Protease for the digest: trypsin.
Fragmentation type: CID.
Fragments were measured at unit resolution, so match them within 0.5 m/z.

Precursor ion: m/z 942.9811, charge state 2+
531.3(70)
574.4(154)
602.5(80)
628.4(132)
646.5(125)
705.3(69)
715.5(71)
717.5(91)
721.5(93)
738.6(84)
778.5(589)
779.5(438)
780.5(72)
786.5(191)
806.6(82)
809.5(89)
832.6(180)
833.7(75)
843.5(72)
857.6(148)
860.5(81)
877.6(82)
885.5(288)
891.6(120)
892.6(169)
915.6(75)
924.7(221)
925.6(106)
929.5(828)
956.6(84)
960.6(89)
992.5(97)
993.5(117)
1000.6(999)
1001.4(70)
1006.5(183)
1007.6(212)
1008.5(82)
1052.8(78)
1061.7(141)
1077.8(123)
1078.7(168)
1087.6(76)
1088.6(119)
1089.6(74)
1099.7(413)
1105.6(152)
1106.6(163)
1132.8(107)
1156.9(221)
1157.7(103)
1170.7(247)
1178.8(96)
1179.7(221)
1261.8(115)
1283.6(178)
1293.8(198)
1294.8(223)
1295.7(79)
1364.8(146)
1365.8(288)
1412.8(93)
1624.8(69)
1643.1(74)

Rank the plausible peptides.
{"FPDIELAVAPDDIQWR": 0.99}

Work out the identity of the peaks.
574.4 [a5] | 715.5 [b6] | 717.5 [y5] | 786.5 [b7] | 832.6 [y6] | 833.7 [y6 isotope] | 857.6 [a8] | 885.5 [b8] | 929.5 [y7] | 956.6 [b9] | 1000.6 [y8] | 1099.7 [y9] | 1170.7 [y10] | 1283.6 [b12] | 1412.8 [y12]